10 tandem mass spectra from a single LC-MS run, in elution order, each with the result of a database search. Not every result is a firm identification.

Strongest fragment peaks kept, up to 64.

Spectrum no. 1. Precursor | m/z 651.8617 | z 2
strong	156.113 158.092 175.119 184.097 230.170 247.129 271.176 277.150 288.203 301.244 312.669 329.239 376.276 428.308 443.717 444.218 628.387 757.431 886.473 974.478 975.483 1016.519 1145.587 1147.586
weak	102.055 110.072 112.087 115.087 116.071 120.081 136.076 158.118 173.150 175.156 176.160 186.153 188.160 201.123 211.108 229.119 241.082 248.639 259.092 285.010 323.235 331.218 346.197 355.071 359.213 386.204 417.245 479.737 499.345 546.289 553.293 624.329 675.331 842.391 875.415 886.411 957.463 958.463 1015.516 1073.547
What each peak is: y1 (175.12), y2 (288.20), y3 (417.25), y4 (546.29), y5 (675.33), y7 (875.42), y8 (974.48), b1 (329.24), b2 (428.31), b3 (499.35), b4 (628.39), b5 (757.43), b6 (886.47), b7 (1015.52), y1-NH3 (158.09), y2-NH3 (271.18), a1 (301.24), imm E (102.06), imm R-NH3 (112.09), intact tag (230.17), y8 M+1 (975.48), b7 M+1 (1016.52)
Top candidate: [+229.1629]-VVAEEEQ[+0.9840]LR, almost certain, 99%
PTMs: a TMT 6/10/11-plex tag on the N-terminus and deamidation on Q7
Elemental formula: C53[13C]4H96N13[15N]O20
Theoretical neutral mass: 1301.7030 Da
Bond coverage: 8 of 8

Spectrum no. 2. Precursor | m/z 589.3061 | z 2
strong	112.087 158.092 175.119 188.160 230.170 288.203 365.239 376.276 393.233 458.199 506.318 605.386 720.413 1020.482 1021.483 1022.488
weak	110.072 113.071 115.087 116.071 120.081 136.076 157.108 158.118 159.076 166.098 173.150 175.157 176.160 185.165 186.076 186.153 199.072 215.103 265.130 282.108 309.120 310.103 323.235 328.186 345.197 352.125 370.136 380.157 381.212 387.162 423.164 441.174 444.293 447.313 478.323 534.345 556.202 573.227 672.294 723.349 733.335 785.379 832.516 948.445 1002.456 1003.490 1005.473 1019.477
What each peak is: y1 (175.12), y3 (387.16), y4 (458.20), y5 (573.23), y6 (672.29), y7 (785.38), b1 (393.23), b2 (506.32), b3 (605.39), b4 (720.41), b7 (1003.49), y1-H2O (157.11), y1-NH3 (158.09), y3-NH3 (370.14), y4-NH3 (441.17), y5-NH3 (556.20), a1 (365.24), a2 (478.32), internal-VD (215.10), internal-IVD (328.19), imm R-NH3 (112.09), imm Y (136.08), intact tag (230.17)
Top candidate: [+229.1629]-YIVDAD[-18.0106]DR, about even, 45%; alternatively [+229.1629]-YIVDADD[-18.0106]R, about even, 45%

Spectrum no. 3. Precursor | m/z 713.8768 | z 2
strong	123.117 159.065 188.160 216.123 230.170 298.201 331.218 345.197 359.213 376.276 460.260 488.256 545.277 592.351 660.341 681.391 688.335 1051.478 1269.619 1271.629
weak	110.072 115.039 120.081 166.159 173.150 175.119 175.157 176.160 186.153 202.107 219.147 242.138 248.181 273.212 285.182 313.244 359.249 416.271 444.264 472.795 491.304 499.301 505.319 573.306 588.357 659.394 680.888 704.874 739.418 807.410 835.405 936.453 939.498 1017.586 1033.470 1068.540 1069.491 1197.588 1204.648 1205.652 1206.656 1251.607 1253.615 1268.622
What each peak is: y1 (376.28), y2 (491.30), y3 (592.35), y4 (739.42), y6 (939.50), y7 (1068.54), b1 (359.21), b2 (488.26), b3 (545.28), b4 (688.34), b5 (835.41), b6 (936.45), b7 (1051.48), y1-NH3 (359.25), b7-H2O (1033.47), a1 (331.22), a2 (460.26), a4 (660.34), a5 (807.41), precursor-H2O^2 (704.87), imm F (120.08), intact tag (230.17)
Top candidate: [+229.1629]-EEGE[+14.0157]FTDK[+229.1629], highly likely, 90%
PTMs: a TMT 6/10/11-plex tag on the N-terminus, methylation on E4 and a TMT 6/10/11-plex tag on K8
Elemental formula: C57[13C]8H101N11[15N]2O22
Theoretical neutral mass: 1425.7393 Da
Bond coverage: 7 of 7

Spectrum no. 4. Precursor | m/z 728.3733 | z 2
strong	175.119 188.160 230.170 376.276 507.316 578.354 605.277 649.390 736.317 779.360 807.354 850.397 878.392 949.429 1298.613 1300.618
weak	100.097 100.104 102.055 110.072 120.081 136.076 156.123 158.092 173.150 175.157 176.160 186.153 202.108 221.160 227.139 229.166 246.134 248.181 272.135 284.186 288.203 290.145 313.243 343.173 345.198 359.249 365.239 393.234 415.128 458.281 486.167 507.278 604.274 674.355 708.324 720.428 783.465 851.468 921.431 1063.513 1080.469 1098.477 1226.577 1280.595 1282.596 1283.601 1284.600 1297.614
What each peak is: y1 (376.28), y2 (507.32), y3 (578.35), y4 (649.39), y5 (720.43), y6 (851.47), y8 (1063.51), b1 (393.23), b3 (605.28), b4 (736.32), b5 (807.35), b6 (878.39), b7 (949.43), b8 (1080.47), y1-NH3 (359.25), a1 (365.24), a4 (708.32), a5 (779.36), a6 (850.40), a7 (921.43), internal-D[-18.0106]DMA (415.13), imm Y (136.08), intact tag (230.17)
Top candidate: [+229.1629]-YD[-18.0106]DMAAAMK[+229.1629], about even, 45%; alternatively [+229.1629]-YDD[-18.0106]MAAAMK[+229.1629], about even, 45%

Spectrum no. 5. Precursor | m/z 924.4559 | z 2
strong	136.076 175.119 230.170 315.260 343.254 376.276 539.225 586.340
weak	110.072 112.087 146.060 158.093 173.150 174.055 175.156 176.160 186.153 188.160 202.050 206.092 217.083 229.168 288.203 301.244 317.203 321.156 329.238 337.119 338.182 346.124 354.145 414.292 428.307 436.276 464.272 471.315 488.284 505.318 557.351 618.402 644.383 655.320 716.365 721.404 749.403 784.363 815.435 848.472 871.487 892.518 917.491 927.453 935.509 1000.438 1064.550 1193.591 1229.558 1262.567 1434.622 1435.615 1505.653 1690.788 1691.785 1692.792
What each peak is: y1 (175.12), y2 (338.18), y4 (655.32), y5 (784.36), y7 (1000.44), y9 (1262.57), y11 (1434.62), y12 (1505.65), b1 (343.25), b2 (414.29), b3 (471.32), b4 (586.34), b5 (749.40), b6 (848.47), b7 (935.51), b8 (1064.55), b9 (1193.59), y1-NH3 (158.09), y2-NH3 (321.16), y3-NH3 (539.23), b7-H2O (917.49), a1 (315.26), a5 (721.40), internal-SE (217.08), internal-SEE (346.12), imm R-NH3 (112.09), imm Y (136.08), intact tag (230.17), y11 M+1 (1435.62)
Top candidate: [+229.1629]-IAGDYVSEEVW[+31.9898]YR, highly likely, 90%
PTMs: a TMT 6/10/11-plex tag on the N-terminus and dioxidation on W11
Elemental formula: C81[13C]4H123N18[15N]O27
Theoretical neutral mass: 1846.8940 Da
Bond coverage: 11 of 12

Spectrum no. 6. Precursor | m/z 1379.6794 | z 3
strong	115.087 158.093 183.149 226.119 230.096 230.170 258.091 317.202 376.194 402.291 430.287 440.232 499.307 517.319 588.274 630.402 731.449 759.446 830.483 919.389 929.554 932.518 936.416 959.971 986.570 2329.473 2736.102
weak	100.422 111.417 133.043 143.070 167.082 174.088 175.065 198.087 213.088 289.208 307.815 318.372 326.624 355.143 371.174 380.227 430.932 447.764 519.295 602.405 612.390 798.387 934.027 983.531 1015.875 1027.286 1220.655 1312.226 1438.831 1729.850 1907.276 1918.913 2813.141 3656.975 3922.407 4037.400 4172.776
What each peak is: y3 (376.19), y5 (588.27), y8 (936.42), y15^2 (959.97), b1 (317.20), b2 (430.29), b3 (517.32), b4 (630.40), b5 (759.45), b6 (830.48), b7 (929.55), b8 (986.57), y1-NH3 (158.09), y8-NH3 (919.39), b3-H2O (499.31), b4-H2O (612.39), a1 (289.21), a2 (402.29), a4 (602.41), a5 (731.45), internal-PD (213.09), internal-PQ (226.12), internal-PC[+57.0215]-CO (230.10), internal-PC[+57.0215] (258.09), internal-PC[+57.0215]P (355.14), internal-LPC[+57.0215] (371.17), imm C(cam) (133.04), intact tag (230.17)
Top candidate: [+229.1629]-SISLEAVGSAGC[+57.0215]EM[+15.9949]LPC[+57.0215]PIPQVGK[+229.1629]EDNSFPDNSR picked at isotope +1, more likely than not, 75%; alternatively [+229.1629]-SISLEAVGSAGC[+57.0215]EMLP[+15.9949]C[+57.0215]PIPQVGK[+229.1629]EDNSFPDNSR picked at isotope +1, less likely, 10%; alternatively [+229.1629]-SISLEAVGSAGC[+57.0215]EMLPC[+57.0215]P[+15.9949]IPQVGK[+229.1629]EDNSFPDNSR picked at isotope +1, less likely, 10%

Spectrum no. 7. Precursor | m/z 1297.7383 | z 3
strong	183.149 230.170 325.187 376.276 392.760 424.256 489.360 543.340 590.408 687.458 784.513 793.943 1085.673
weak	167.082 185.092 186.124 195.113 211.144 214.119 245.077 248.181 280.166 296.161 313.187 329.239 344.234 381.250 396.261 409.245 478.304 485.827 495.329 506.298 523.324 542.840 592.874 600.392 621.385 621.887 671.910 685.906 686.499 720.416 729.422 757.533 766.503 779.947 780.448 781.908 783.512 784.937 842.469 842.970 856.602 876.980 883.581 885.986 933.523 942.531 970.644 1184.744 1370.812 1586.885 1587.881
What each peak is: y1 (376.28), y2 (489.36), y3 (590.41), y4 (687.46), y4^2 (344.23), y5 (784.51), y5^2 (392.76), y6 (883.58), b1 (329.24), b2 (686.50), b3 (757.53), b4 (856.60), b5 (970.64), b5^2 (485.83), b6 (1085.67), b6^2 (543.34), b7 (1184.74), b7^2 (592.87), b8^2 (621.39), b9 (1370.81), b9^2 (685.91), b10^2 (729.42), b11 (1586.89), b11^2 (793.94), b12^2 (842.47), b13^2 (885.99), b14^2 (942.53), y5-H2O (766.50), b10-H2O^2 (720.42), b11-H2O^2 (784.94), b13-H2O^2 (876.98), b14-H2O^2 (933.52), internal-PS-H2O (167.08), internal-LP-CO (183.15), internal-PS (185.09), internal-VN-CO (186.12), internal-PP (195.11), internal-LP (211.14), internal-VN (214.12), internal-DE (245.08), internal-PPT (296.16), internal-NVV (313.19), internal-PLN (325.19), internal-PPTI (409.25), internal-PLNV (424.26), internal-PLNVV (523.32), intact tag (230.17), b8^2 M+1 (621.89), b12^2 M+1 (842.97), b11 M+1 (1587.88)
Top candidate: [+229.1629]-VK[+229.1629]AVNDVGESEPSLPLNVVIQDDEVPPTIK[+229.1629] picked at isotope +2, highly likely, 95%
PTMs: a TMT 6/10/11-plex tag on the N-terminus, a TMT 6/10/11-plex tag on K2 and a TMT 6/10/11-plex tag on K30
Elemental formula: C165[13C]12H293N38[15N]3O55
Theoretical neutral mass: 3888.1704 Da
Bond coverage: 20 of 29

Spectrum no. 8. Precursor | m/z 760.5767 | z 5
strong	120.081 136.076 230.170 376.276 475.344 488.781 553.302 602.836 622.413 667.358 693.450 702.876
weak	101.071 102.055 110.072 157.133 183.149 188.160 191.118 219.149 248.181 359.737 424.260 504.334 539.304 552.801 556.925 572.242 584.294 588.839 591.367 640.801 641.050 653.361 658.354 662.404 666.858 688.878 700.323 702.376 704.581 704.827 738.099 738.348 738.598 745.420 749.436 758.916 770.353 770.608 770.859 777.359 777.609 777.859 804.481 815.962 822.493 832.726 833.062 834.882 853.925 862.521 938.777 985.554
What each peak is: none made
Top candidate: unknown

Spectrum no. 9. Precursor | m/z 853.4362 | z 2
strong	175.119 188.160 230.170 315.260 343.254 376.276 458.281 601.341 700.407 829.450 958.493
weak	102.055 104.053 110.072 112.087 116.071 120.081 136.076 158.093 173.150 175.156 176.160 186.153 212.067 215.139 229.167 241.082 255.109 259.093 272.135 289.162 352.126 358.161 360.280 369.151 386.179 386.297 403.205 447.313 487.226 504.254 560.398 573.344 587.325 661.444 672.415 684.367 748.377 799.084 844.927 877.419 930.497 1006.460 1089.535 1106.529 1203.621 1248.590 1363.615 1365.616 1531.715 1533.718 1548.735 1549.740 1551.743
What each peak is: y1 (175.12), y2 (289.16), y3 (403.21), y4 (504.25), y6 (748.38), y7 (877.42), y8 (1006.46), y10 (1248.59), y11 (1363.62), b1 (343.25), b2 (458.28), b3 (601.34), b4 (700.41), b5 (829.45), b6 (958.49), b7 (1089.54), y1-NH3 (158.09), y2-NH3 (272.14), y3-NH3 (386.18), y4-NH3 (487.23), a1 (315.26), a3 (573.34), a4 (672.42), a6 (930.50), precursor-NH3^2 (844.93), internal-LT (215.14), internal-DE[+14.0157]-H2O (241.08), internal-DE[+14.0157] (259.09), internal-DE[+14.0157]V (358.16), imm E (102.06), imm M (104.05), imm R-NH3 (112.09), intact tag (230.17)
Top candidate: [+229.1629]-IDE[+14.0157]VEEMLTNNR, highly likely, 90%
PTMs: a TMT 6/10/11-plex tag on the N-terminus and methylation on E3
Elemental formula: C68[13C]4H121N18[15N]O26S
Theoretical neutral mass: 1704.8555 Da
Bond coverage: 11 of 11

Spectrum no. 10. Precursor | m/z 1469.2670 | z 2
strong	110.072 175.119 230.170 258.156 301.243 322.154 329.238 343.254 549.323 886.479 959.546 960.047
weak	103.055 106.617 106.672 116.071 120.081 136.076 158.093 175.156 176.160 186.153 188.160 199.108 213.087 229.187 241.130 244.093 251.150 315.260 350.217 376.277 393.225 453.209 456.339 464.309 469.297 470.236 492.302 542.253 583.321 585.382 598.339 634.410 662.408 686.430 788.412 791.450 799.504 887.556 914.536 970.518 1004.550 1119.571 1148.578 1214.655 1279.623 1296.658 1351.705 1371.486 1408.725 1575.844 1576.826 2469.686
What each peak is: y1 (175.12), y2 (322.15), b1 (329.24), b2 (492.30), b3 (549.32), b4 (662.41), b5 (791.45), b8 (1148.58), b10 (1408.73), y1-NH3 (158.09), y2-CH4SO (258.16), y4-CH4SO (470.24), y5-CH4SO (583.32), y8-CH4SO (886.48), a1 (301.24), a2 (464.31), a4 (634.41), internal-LHV (350.22), imm H (110.07), imm F (120.08), imm Y (136.08), intact tag (230.17)
Top candidate: [+229.1629]-VYGIENQDFLLHVLDVGFLPDM[+15.9949]R picked at isotope +2, highly likely, 90%
PTMs: a TMT 6/10/11-plex tag on the N-terminus and oxidation on M22
Elemental formula: C132[13C]4H208N31[15N]O38S
Theoretical neutral mass: 2934.5153 Da
Bond coverage: 9 of 22

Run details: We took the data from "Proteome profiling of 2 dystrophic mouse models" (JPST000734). This sample is of Mus musculus origin. Proteome profiling of tibialis anterior muscle from wild-type C57BL/6 mice and two dystrophin-deficient Duchenne muscular dystrophy models (mdx and mdx52) at three ages, with three mice per group. Each age was analysed as one TMT10 set containing all three genotypes, then fractionated by peptide isoelectric focusing. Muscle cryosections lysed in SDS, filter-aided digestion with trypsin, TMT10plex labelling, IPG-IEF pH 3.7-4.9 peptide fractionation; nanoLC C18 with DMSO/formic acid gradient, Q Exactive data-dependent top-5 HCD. Proteins were digested with trypsin. Spectra from Q Exactive, fragmentation method HCD.